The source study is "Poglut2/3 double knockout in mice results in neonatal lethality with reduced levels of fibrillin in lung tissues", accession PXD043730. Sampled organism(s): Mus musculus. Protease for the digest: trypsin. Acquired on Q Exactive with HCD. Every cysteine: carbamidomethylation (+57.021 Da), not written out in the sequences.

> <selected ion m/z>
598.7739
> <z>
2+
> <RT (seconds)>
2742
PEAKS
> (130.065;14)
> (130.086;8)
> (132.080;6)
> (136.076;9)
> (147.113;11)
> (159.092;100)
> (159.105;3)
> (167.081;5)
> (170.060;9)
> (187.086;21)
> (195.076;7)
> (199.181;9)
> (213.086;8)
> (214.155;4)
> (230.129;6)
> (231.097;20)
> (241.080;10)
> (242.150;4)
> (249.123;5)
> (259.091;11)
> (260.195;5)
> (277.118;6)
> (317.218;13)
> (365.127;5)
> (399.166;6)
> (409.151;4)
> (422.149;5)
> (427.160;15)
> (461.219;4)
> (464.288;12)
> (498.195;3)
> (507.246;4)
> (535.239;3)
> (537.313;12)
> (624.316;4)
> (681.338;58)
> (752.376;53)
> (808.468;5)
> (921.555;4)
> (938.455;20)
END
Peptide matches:
1. EEWAGCFGIK: 0.99
Modifications: only the fixed ones
Elemental formula: C54H77N13O16S
Calculated mass: 1195.5332 Da
Protein: SPARC (Sparc, P07214)
Observed mass: 1195.533 Da
Assigned peaks: [(147.113, "y1"), (260.195, "y2"), (317.218, "y3"), (464.288, "y4"), (624.316, "y5"), (681.338, "y6"), (752.376, "y7"), (938.455, "y8"), (259.091, "b2"), (130.086, "y1-NH3"), (461.219, "y8-NH3 2+"), (241.080, "b2-H2O"), (427.160, "b3-H2O"), (498.195, "b4-H2O"), (231.097, "a2"), (365.127, "GCF internal"), (422.149, "GCFG internal"), (159.092, "imm. W")]